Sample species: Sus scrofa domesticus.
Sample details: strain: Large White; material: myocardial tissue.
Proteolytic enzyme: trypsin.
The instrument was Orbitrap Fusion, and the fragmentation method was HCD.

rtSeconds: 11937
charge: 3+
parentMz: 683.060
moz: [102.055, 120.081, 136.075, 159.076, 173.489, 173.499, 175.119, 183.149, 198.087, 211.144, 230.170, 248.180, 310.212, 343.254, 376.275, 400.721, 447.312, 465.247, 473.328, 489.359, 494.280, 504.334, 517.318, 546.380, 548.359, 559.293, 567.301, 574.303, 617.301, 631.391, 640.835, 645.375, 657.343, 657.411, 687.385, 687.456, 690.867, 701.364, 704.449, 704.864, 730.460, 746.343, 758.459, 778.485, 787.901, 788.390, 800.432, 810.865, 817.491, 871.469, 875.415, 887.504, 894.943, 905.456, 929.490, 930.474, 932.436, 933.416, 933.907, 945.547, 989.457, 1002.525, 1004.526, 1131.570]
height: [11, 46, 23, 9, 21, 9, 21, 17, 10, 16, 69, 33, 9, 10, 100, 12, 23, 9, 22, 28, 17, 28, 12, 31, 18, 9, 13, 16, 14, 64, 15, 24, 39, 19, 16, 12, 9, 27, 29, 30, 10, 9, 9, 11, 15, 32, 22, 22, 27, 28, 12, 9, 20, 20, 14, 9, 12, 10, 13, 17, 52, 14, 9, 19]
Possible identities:
- [TMT6plex]-SK[Lactyl]QLEDELVSLQK[TMT6plex] 0.75
Precursor neutral mass: 2046.158 Da
Peak labels:
376.275,y(1)
230.170,cleaved tag
704.449,y(4)
504.334,y(2)
645.375,b(3)
1131.570,b(7)
1002.525,b(6)
517.318,b(2)
102.055,E immonium
730.460,a(4)
887.504,b(5)
758.459,b(4)